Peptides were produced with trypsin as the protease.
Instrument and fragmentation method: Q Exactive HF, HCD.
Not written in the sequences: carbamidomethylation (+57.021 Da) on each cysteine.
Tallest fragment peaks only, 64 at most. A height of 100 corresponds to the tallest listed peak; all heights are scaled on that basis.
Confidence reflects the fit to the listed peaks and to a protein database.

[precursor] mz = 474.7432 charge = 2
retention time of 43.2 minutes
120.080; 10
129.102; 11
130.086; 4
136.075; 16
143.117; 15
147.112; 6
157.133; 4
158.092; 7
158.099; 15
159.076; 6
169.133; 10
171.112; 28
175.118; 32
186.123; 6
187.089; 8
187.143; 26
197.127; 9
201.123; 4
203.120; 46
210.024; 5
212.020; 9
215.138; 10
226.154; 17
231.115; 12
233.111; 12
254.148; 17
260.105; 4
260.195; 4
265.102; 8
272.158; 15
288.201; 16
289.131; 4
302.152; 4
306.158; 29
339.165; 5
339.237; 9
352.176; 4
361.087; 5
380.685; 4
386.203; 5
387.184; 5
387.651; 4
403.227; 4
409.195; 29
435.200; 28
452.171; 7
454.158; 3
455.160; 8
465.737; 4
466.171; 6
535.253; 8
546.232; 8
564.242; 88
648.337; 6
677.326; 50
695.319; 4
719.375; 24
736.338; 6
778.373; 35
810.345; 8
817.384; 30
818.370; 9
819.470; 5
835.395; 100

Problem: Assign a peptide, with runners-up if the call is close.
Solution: LGTLEEMR [99%]

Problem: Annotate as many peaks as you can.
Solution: {"y1+": 175.118, "y2+": 306.158, "y3+": 435.200, "y4+": 564.242, "y5+": 677.326, "y5++": 339.165, "y6+": 778.373, "y7+": 835.395, "b2+": 171.112, "b3+": 272.158, "y1-NH3+": 158.092, "y2-NH3+": 289.131, "y4-H2O+": 546.232, "y6-H2O++": 380.685, "y7-H2O+": 817.384, "y7-NH3+": 818.370, "y7-H2O++": 409.195, "b3-H2O+": 254.148, "a2+": 143.117, "precursor-H2O++": 465.737, "int. GT": 159.076, "int. TL-CO": 187.143, "int. TL-H2O": 197.127, "int. TL": 215.138}

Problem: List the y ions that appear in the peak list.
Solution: y1, y2, y3, y4, y5, y6 and y7.

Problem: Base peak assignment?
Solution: m/z 835.395 is assigned as y7+, that is, the last 7 residues (GTLEEMR), charge 1+.

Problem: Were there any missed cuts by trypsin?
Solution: Missed cleavages: none.

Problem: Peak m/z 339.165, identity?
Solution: For m/z 339.165, the assignment is y5++: the last 5 residues (LEEMR), charge 2+.